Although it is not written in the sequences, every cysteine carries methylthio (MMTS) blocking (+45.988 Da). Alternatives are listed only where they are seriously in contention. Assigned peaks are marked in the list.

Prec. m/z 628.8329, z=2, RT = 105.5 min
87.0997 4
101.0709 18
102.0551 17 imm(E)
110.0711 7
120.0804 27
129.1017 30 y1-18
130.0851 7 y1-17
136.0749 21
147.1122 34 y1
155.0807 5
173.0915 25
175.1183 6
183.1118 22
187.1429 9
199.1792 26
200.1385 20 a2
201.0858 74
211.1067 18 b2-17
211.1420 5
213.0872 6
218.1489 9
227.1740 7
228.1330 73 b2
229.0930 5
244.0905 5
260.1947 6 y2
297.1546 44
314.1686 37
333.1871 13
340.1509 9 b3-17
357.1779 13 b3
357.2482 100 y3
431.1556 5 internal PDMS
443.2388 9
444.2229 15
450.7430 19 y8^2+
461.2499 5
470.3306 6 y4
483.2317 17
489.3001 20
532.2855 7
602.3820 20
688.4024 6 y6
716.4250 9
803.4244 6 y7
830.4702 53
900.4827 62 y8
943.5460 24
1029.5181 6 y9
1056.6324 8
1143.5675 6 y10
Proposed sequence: LNEPDMSIPLK [99%]
Share of listed intensity explained: 44%
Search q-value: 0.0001
From protein: Midasin (MDN1, Q12019)
Location: 2319-2329
Observed mass: 1255.651 Da
Stretches of unproven order: M6-S7

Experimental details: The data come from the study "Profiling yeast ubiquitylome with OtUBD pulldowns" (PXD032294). The sample derives from Saccharomyces cerevisiae. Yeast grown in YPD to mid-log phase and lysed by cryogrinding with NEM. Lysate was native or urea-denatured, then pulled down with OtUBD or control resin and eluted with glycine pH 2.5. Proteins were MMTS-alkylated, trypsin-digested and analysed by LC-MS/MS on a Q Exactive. Sample details: material: whole cell lysate, affinity pulldown eluate; medium: YPD; time: mid-exponential phase. Protease for the digest: trypsin. The spectra were recorded on Q Exactive.